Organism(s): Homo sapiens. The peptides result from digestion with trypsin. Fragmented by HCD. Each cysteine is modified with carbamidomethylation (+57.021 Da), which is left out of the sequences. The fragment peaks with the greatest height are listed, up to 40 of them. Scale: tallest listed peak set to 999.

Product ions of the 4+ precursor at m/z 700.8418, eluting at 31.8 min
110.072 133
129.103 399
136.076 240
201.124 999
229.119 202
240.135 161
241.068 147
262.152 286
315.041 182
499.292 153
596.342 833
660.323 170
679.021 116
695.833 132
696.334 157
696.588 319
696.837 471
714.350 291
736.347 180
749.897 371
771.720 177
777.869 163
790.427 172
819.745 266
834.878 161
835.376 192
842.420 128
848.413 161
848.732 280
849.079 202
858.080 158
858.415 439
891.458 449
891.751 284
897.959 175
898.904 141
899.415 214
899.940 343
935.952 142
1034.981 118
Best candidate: KESLSDSRDLDGSYDQLTGHPPGPTK
Reliability: 90%
Chemical formula: C118H186N34O45; Monoisotopic mass: 2799.3311 Da; Error: +2.5 ppm; Explained intensity: 59%; Protein match: A-type potassium channel modulatory protein KCNIP2 (KCNIP2, Q9NS61); Order not fixed by the main ion series: K1-E2, S3-D6, S7-D11, G12-S13, Y14-D15, G19-H20, P22-K26
What each peak is:
immonium H: 110.07
y1-H2O: 129.10
immonium Y: 136.08
internal SL: 201.12
internal DL: 229.12
b2-H2O: 240.14
y5: 499.29
y6: 596.34
b6: 660.32
b13^2: 695.83
parent-H2O^4: 696.33
parent-NH3^4: 696.59
parent-NH3^4 13C: 696.84
y20^3: 714.35
y15^2: 777.87
y8: 790.43
b15^2: 834.88
b15^2 13C: 835.38
y24^3: 848.41
y9: 891.46
b16^2: 898.90